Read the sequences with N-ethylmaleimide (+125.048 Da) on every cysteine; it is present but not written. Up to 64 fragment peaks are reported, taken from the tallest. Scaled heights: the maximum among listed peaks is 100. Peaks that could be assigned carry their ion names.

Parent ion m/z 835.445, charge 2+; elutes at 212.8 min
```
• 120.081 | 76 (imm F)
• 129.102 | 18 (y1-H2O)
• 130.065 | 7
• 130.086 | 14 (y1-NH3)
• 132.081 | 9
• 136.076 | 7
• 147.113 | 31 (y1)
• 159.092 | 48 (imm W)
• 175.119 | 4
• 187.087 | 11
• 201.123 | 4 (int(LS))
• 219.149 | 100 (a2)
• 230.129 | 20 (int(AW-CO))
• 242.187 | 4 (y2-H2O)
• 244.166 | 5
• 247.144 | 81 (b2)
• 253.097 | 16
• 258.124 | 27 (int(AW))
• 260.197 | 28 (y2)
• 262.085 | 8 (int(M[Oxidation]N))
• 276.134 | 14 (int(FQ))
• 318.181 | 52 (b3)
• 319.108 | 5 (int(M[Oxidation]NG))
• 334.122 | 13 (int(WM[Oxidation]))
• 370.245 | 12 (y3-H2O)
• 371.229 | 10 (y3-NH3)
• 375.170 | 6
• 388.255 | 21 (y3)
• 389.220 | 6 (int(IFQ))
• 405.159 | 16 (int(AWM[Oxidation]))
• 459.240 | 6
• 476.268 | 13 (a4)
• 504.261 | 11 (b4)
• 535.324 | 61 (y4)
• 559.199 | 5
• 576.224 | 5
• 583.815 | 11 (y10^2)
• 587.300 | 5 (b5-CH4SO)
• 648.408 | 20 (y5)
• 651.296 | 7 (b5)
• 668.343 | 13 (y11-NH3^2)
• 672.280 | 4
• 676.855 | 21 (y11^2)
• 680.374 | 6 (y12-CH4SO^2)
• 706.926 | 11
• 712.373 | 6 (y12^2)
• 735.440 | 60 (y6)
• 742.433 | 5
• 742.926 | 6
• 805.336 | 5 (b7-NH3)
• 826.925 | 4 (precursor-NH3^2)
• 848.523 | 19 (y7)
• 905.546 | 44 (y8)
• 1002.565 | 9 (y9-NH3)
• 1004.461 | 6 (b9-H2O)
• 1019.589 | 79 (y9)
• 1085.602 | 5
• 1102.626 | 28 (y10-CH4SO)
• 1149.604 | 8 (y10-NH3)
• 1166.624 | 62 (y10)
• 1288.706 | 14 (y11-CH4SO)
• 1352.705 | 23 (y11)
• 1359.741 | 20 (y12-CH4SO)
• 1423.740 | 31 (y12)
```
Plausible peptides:
1. FVAWM[Oxidation]NGLSIFQIK (0.99)
Modified residues: oxidation on M5 | Chemical formula: C80H120N18O19S | Share of listed intensity explained: 91% | Backbone bonds with an ion: 12 of 13 | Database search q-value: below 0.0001 | Protein match: Dynein heavy chain, cytoplasmic (Dhc64C, P37276) | Position in protein: 2934-2947 | Order taken from the database: F1-V2

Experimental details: The specimen is from Drosophila melanogaster. Experimental condition: strain: S2R+; material: cells; genotype: control knockdown (lacZ dsRNA). Digestion enzyme: trypsin. Acquired on Q Exactive Plus with HCD.